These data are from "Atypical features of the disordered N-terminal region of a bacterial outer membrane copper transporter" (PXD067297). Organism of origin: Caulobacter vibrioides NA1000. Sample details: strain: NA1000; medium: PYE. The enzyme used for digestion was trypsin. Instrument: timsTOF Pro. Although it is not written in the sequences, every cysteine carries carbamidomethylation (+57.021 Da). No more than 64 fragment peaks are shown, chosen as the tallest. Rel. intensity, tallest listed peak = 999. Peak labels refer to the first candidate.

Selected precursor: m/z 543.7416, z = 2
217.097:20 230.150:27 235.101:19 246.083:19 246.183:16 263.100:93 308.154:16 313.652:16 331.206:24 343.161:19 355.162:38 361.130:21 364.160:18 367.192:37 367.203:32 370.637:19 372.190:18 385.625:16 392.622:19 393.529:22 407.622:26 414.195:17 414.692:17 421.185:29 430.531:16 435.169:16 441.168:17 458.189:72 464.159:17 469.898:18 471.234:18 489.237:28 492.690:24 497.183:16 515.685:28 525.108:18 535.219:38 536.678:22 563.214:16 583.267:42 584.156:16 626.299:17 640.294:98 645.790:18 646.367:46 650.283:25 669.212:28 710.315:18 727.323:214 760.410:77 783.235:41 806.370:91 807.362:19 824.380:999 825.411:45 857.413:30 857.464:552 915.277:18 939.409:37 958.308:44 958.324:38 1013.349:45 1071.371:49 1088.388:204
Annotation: {"367.192": "y3+ +GYK", "583.267": "y5+ +TD", "640.294": "y6+ +G", "727.323": "y7+ +S", "364.160": "y7++", "824.380": "y8+ +P", "939.409": "y9+ +D", "263.100": "b2+ +FD", "355.162": "y7-H2O++", "806.370": "y8-H2O+", "807.362": "y8-NH3+", "535.219": "parent-NH3++", "343.161": "internal PSGT", "361.130": "internal SGTD"}
Proposed sequence: FDPSGTDGYK
Assignment confidence: 99%
Monoisotopic mass: 1085.4666 Da
Error: +1.9 ppm
Explained intensity: 47%
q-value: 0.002
Measured neutral mass: 1085.469 Da